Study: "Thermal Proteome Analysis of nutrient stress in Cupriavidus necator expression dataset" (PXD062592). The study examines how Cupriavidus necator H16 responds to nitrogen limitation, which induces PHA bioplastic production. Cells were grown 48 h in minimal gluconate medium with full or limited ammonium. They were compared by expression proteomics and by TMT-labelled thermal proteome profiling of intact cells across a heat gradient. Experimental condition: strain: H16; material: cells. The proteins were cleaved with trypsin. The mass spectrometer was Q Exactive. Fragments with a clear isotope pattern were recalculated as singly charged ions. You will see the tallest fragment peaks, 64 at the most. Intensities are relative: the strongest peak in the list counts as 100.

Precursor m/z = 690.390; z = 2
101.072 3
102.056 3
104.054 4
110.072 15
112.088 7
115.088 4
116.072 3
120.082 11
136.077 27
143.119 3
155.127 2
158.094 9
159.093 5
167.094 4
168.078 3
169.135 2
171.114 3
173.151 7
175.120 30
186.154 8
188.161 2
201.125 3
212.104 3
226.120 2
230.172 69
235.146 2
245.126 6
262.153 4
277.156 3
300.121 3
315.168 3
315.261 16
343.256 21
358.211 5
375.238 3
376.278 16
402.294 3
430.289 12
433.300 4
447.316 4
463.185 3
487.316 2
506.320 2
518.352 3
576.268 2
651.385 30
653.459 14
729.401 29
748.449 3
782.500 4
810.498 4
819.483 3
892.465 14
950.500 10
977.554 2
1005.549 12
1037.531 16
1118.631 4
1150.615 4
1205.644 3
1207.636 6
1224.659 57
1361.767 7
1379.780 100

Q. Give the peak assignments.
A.
- 175.120: y1
- 262.153: y2
- 375.238: y3
- 651.385: y5
- 950.500: y8
- 1037.531: y9
- 343.256: b1
- 430.289: b2
- 729.401: b5
- 892.465: b6
- 1005.549: b7
- 1118.631: b8
- 158.094: y1-NH3
- 245.126: y2-NH3
- 358.211: y3-NH3
- 315.261: a1
- 402.294: a2
- 977.554: a7
- 1379.780: parent
- 300.121: PSD internal
- 463.185: PSDY internal
- 576.268: PSDYL internal
- 112.088: imm R-NH3
- 136.077: imm Y
- 230.172: intact tag

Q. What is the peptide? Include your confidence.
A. [TMT6plex]-LSPSDYLISR
How sure: 99%

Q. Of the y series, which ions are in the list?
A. y1, y2, y3, y5, y8 and y9.

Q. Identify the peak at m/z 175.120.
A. m/z 175.120 is y1: the last residue (R), charge 1+.

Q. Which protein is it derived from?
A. Methyl-accepting chemotaxis protein (H16_B0232, Q0K4P1), residues 14 to 23.

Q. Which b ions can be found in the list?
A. b1, b2, b5, b6, b7 and b8.